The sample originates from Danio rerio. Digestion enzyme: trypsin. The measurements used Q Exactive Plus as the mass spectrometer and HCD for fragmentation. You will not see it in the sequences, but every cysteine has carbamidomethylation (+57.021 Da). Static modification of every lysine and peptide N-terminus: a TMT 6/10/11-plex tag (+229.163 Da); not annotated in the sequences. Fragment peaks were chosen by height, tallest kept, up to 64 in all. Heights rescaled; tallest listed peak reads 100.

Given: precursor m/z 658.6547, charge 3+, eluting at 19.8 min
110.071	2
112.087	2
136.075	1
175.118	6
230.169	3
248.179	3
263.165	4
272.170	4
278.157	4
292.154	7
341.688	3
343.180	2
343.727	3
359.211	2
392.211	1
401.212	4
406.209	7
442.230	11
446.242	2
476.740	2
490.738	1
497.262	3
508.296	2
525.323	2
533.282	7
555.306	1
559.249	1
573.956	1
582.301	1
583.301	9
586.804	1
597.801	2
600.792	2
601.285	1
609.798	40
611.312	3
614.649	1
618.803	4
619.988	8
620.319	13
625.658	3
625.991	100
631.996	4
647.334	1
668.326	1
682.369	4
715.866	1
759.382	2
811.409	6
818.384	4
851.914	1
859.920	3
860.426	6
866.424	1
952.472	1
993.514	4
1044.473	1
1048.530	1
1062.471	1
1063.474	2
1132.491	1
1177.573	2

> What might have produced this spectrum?
ESHVEIS(+79.97)PTCPRPR (almost certain, 99%)

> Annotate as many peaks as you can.
625.99 prec-H3PO4^3+, 442.23 y7^2+, 583.30 b3, 533.28 y9-H3PO4^2+, 406.21 b5^2+, 292.15 b3^2+, 175.12 y1, 811.41 b5, 272.17 y2, 993.51 b7-H3PO4, 263.17 y4^2+, 682.37 b4, 230.17 intact tag, 341.69 b4^2+, 497.26 b7-H3PO4^2+, 759.38 y13-H3PO4^2+, 525.32 y4, 446.24 b2, 110.07 imm(H), 343.18 y5^2+, 476.74 y8-H3PO4^2+, 597.80 y10-H3PO4^2+, 359.21 b1, 112.09 imm(R-NH3), 508.30 y4-NH3, 952.47 y8-H3PO4, 647.33 y11-H3PO4^2+, 715.87 y12-H3PO4^2+, 668.33 y5-NH3, 866.42 y7-NH3, 555.31 a3

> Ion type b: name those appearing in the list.
b1, b2, b3, b4 and b5.

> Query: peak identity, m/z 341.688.
The peak at m/z 341.688 belongs to b4^2+, i.e. the first 4 residues (ESHV), charge 2+.

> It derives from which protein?
Sema domain, immunoglobulin domain (Ig), transmembrane domain (TM) and short cytoplasmic domain, (semaphorin) 4Ba (sema4ba, E7F898), residues 805 to 818.

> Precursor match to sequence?
Referenced to the computed m/z of 658.6537, the error is +1.5 ppm.